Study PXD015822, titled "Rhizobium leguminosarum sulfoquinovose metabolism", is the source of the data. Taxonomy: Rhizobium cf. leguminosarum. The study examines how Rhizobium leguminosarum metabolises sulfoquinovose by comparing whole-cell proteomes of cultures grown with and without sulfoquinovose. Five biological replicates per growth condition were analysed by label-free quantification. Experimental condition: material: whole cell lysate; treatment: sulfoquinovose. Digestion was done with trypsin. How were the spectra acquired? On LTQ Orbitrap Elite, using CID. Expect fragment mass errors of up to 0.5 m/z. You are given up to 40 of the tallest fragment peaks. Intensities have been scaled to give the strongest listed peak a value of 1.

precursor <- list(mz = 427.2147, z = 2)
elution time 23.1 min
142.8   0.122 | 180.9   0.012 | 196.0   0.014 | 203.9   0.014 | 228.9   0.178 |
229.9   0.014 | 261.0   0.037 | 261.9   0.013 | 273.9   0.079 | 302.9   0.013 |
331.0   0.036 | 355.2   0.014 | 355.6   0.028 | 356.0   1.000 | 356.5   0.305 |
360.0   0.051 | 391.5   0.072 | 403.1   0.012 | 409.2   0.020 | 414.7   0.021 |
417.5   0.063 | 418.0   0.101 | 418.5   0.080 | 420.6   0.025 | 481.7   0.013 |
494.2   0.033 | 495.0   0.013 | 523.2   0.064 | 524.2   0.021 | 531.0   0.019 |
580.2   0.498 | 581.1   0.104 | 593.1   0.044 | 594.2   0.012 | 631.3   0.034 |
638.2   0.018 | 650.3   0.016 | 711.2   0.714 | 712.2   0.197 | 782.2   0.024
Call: AAMGYVGGK (99%)
Elemental formula: C37H60N10O11S
Calculated mass: 852.4164 Da
Precursor error: -1.8 ppm
Matched intensity: 78%
Cleavages seen: 6 of 8
Precursor neutral mass: 852.415 Da
Labelled peaks: 142.8 b2; 261.0 y3; 273.9 b3; 331.0 b4; 356.0 y7²⁺; 360.0 y4; 391.5 y8²⁺; 418.0 p-H2O²⁺; 494.2 b5; 495.0 b5 isotope; 523.2 y5; 524.2 y5 isotope; 580.2 y6; 581.1 y6 isotope; 593.1 b6; 594.2 b6 isotope; 711.2 y7; 712.2 y7 isotope; 782.2 y8